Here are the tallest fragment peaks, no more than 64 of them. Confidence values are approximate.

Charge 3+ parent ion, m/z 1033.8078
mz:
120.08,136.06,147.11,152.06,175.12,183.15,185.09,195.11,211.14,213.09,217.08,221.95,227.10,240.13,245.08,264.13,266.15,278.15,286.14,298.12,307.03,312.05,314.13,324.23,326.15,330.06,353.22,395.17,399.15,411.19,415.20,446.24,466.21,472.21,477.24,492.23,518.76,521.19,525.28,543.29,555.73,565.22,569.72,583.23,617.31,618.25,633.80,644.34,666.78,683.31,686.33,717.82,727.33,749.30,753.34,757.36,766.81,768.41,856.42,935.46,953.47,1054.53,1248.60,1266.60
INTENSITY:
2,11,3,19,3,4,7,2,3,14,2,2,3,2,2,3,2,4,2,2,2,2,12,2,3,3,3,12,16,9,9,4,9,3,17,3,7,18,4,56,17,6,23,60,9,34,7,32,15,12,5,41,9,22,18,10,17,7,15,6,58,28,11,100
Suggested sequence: PSPEGDPS(ph)PPPPPMSALVPDTPPDTPPAMK (fairly high, 90%)
PTMs: phosphorylation on S8
Monoisotopic mass: 3098.4018 Da
Error: -0.1 ppm
Share of listed intensity explained: 61%
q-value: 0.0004
Residues the ladder does not order: P1-S2, P3-E4, G5-D6, P7-V18, P19-D20, P23-D24, P27-A28
Peaks accounted for: 147.11 -> y1, 278.15 -> y2, 446.24 -> y4, 543.29 -> y5, 644.34 -> y6, 856.42 -> y8, 953.47 -> y9, 477.24 -> y9²⁺, 1054.53 -> y10, 1266.60 -> y12, 633.80 -> y12²⁺, 185.09 -> b2, 411.19 -> b4, 583.23 -> b6, 935.46 -> y9-H2O, 518.76 -> y10-H2O²⁺, 1248.60 -> y12-H2O, 264.13 -> b3-H2O, 565.22 -> b6-H2O, 749.30 -> b8-H3PO4, 195.11 -> internal-PP, 213.09 -> internal-DP, 217.08 -> internal-DT, 227.10 -> internal-PE, 266.15 -> internal-PPA, 314.13 -> internal-SPE, 326.15 -> internal-PPM, 399.15 -> internal-PEGD, 617.31 -> internal-PPPPPM

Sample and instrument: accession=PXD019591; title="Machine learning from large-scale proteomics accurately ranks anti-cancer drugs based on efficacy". The sample analysed here came from Homo sapiens. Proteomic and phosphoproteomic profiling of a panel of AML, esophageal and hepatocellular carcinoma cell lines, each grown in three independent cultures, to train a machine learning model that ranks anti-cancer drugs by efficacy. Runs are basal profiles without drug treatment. The digestion used trypsin. The peptides were measured on Q Exactive Plus.